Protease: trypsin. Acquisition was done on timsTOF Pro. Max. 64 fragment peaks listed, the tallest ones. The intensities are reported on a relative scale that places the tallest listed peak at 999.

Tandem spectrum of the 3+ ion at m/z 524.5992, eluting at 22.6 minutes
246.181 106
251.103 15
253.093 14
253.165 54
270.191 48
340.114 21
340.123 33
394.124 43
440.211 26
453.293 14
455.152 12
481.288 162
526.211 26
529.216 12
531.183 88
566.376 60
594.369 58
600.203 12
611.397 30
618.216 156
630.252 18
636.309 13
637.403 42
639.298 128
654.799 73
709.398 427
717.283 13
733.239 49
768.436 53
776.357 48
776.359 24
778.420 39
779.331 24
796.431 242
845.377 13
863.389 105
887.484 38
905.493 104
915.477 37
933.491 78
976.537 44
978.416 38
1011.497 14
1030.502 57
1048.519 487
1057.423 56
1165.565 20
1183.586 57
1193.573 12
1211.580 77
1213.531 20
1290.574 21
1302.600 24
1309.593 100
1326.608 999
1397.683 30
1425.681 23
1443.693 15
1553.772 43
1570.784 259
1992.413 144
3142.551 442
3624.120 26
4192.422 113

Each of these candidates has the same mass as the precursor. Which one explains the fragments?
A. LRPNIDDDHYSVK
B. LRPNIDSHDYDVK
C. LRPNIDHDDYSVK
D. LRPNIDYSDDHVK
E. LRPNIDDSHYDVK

B, i.e. LRPNIDSHDYDVK. Ion matches (b and y): 10 for A, 16 for B, 10 for C, 10 for D and 12 for E.

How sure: firm, 99%
Peaks accounted for: 246.181 = y2+; 253.093 = int. HD; 253.165 = b2-NH3+; 270.191 = b2+; 340.123 = int. DSH; 394.124 = int. DYD; 440.211 = int. PNID; 453.293 = a4+; 455.152 = int. DSHD; 481.288 = b4+; 531.183 = int. HDYD; 566.376 = a5+; 594.369 = b5+; 639.298 = y5+; 654.799 = b11-H2O++; 709.398 = b6+; 768.436 = a7+; 776.357 = y6+; 778.420 = b7-H2O+; 796.431 = b7+; 845.377 = y7-H2O+; 863.389 = y7+; 905.493 = a8+; 915.477 = b8-H2O+; 933.491 = b8+; 978.416 = y8+; 1030.502 = b9-H2O+; 1048.519 = b9+; 1183.586 = a10+; 1193.573 = b10-H2O+; 1211.580 = b10+; 1302.600 = y11+; 1326.608 = b11+; 1397.683 = a12+; 1425.681 = b12+